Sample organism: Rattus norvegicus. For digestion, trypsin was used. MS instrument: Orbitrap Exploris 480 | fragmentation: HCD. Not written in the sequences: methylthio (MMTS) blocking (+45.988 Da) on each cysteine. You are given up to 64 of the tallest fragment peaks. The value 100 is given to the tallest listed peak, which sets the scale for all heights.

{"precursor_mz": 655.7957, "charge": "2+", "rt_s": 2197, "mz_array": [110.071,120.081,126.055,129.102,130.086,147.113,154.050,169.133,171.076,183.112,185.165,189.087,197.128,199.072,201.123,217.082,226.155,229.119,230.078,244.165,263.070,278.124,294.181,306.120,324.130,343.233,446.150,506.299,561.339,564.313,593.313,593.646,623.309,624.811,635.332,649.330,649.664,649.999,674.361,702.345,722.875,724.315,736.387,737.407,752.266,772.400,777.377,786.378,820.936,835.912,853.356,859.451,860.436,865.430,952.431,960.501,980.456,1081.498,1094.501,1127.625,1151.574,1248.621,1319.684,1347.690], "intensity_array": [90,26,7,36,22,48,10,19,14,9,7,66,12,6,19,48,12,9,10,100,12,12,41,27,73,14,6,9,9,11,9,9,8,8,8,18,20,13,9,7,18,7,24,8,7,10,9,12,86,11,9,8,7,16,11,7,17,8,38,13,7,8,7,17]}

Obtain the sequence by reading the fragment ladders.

Taking the precursor at m/z 655.7957 with its charge of 2+, we get a neutral mass of 1309.577 Da.

Series: y; read from: C-terminus; start: water plus a proton (19.018):
y1 147.113: +128.095 = K
y2 244.165: +97.052 = P
y3 343.233: +99.068 = V
y4 506.299: +163.066 = Y
y6 736.387: +230.088 = perhaps E + T (order unknown)
y7 865.430: +129.043 = E
y8 980.456: +115.026 = D
y9 1094.501: +114.045 = N
Subtract the last y ion from the whole peptide (MH+): 216.08 = perhaps D + T, or E + S (order unknown)

b series (read from the N-terminus; start 1.007, a proton):
b2 217.082: +216.075 = perhaps D + T, or E + S (order unknown)
b4 446.150: +229.068 = perhaps D + N (order unknown)

What the steps support is (216.075 Da)NDE(230.088 Da)YVPK; they leave the rest open.

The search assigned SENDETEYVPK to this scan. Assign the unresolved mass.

Gap 216.075 -> SE (216.075)
Gap 230.088 -> TE (230.090)
The peptide's calculated mass is 1309.567 Da.

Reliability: 0.99
Annotated peaks: 244.17 [y2], 189.09 [a2], 217.08 [b2], 147.11 [y1], 1094.50 [y9], 129.10 [y1-H2O], 736.39 [y6], 130.09 [y1-NH3], 980.46 [y8], 865.43 [y7], 343.23 [y3], 226.16 [y2-H2O], 506.30 [y4], 199.07 [b2-H2O], 446.15 [b4]